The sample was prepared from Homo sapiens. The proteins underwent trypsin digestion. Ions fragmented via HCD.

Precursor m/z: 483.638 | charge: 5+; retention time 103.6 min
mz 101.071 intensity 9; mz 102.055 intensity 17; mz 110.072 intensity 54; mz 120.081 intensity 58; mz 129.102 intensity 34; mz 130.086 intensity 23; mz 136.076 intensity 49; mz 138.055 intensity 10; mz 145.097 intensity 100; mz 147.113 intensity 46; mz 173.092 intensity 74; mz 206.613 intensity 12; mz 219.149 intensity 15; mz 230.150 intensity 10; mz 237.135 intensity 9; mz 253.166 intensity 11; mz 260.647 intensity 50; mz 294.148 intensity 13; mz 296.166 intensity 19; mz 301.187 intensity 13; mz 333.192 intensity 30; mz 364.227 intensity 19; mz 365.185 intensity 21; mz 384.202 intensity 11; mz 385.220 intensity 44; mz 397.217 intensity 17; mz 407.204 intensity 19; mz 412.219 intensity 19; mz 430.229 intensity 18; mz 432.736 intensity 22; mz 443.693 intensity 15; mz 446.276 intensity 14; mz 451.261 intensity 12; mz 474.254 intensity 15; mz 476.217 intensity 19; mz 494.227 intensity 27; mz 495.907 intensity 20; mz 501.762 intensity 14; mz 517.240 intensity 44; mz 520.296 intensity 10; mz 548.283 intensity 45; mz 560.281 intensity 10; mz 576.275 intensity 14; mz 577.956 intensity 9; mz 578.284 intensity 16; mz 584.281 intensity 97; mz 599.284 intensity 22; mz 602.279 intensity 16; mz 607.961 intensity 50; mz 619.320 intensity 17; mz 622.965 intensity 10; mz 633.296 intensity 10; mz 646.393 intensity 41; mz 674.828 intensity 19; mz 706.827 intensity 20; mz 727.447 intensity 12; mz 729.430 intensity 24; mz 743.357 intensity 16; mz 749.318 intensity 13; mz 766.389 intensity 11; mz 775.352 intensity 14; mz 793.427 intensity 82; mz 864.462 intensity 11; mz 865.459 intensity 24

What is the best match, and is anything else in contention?
IRDYAFVHFSNREDAVEAM(+15.99)K
Confidence in the match: 99%

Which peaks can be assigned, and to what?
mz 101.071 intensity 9 n/a; mz 102.055 intensity 17 Imm-E; mz 110.072 intensity 54 Imm-H; mz 120.081 intensity 58 Imm-F; mz 129.102 intensity 34 y1-H2O; mz 130.086 intensity 23 y1-NH3; mz 136.076 intensity 49 Imm-Y; mz 138.055 intensity 10 n/a; mz 145.097 intensity 100 n/a; mz 147.113 intensity 46 y1; mz 173.092 intensity 74 n/a; mz 206.613 intensity 12 n/a; mz 219.149 intensity 15 n/a; mz 230.150 intensity 10 y2-CH4SO; mz 237.135 intensity 9 int. VH; mz 253.166 intensity 11 b2-NH3; mz 260.647 intensity 50 n/a; mz 294.148 intensity 13 y2; mz 296.166 intensity 19 n/a; mz 301.187 intensity 13 y3-CH4SO; mz 333.192 intensity 30 n/a; mz 364.227 intensity 19 n/a; mz 365.185 intensity 21 y3; mz 384.202 intensity 11 int. FVH; mz 385.220 intensity 44 b3; mz 397.217 intensity 17 n/a; mz 407.204 intensity 19 n/a; mz 412.219 intensity 19 n/a; mz 430.229 intensity 18 y4-CH4SO; mz 432.736 intensity 22 n/a; mz 443.693 intensity 15 n/a; mz 446.276 intensity 14 n/a; mz 451.261 intensity 12 n/a; mz 474.254 intensity 15 n/a; mz 476.217 intensity 19 y4-H2O; mz 494.227 intensity 27 y4; mz 495.907 intensity 20 n/a; mz 501.762 intensity 14 b8^2+; mz 517.240 intensity 44 y13^3+; mz 520.296 intensity 10 n/a; mz 548.283 intensity 45 b4; mz 560.281 intensity 10 n/a; mz 576.275 intensity 14 y5-NH3; mz 577.956 intensity 9 n/a; mz 578.284 intensity 16 n/a; mz 584.281 intensity 97 b14^3+; mz 599.284 intensity 22 y15^3+; mz 602.279 intensity 16 n/a; mz 607.961 intensity 50 b15^3+; mz 619.320 intensity 17 b5; mz 622.965 intensity 10 y16^3+; mz 633.296 intensity 10 y11^2+; mz 646.393 intensity 41 n/a; mz 674.828 intensity 19 y12-CH4SO^2+; mz 706.827 intensity 20 y12^2+; mz 727.447 intensity 12 n/a; mz 729.430 intensity 24 n/a; mz 743.357 intensity 16 y13-CH4SO^2+; mz 749.318 intensity 13 n/a; mz 766.389 intensity 11 b6; mz 775.352 intensity 14 y13^2+; mz 793.427 intensity 82 n/a; mz 864.462 intensity 11 n/a; mz 865.459 intensity 24 b7

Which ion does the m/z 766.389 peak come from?
Identity of m/z 766.389: b6 - the first 6 residues (IRDYAF), charge 1+.

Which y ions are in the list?
y1, y2, y3, y4, y11, y12, y13, y15 and y16.